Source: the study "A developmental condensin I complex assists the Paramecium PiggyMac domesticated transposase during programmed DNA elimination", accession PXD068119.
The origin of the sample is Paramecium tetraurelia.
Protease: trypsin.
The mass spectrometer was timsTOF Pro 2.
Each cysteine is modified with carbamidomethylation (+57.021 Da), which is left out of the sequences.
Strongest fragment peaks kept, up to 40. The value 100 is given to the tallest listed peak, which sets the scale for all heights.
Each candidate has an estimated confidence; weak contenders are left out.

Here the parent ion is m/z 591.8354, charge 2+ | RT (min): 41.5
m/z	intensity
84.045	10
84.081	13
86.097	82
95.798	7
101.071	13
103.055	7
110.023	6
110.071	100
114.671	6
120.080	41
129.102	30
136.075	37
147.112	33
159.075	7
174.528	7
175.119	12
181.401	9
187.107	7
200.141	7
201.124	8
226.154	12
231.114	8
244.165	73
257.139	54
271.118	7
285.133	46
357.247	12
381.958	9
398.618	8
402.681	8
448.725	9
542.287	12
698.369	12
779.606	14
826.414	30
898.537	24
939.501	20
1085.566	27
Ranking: {"HFLNSVQLPK": 0.99}
Molecular formula: C55H87N15O14
Explained intensity: 74%
Bond coverage: 5 of 9
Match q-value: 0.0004
Protein: Uncharacterized protein (GSPATT00017661001, A0DJV0)
Taxon: Paramecium tetraurelia
Measured neutral mass: 1181.656 Da
Peak identities: immonium H (110.071) | immonium L/I (86.097) | y2 (244.165) | a2 (257.139) | b2 (285.133) | immonium F (120.080) | y1 (147.112) | y1-H2O (129.102) | b7 (826.414) | y8 (898.537) | b8 (939.501) | immonium Q (101.071) | immonium K-NH3 (84.081) | b6 (698.369) | y2-H2O (226.154) | y3 (357.247) | immonium Q-NH3 (84.045) | internal-SV (187.107)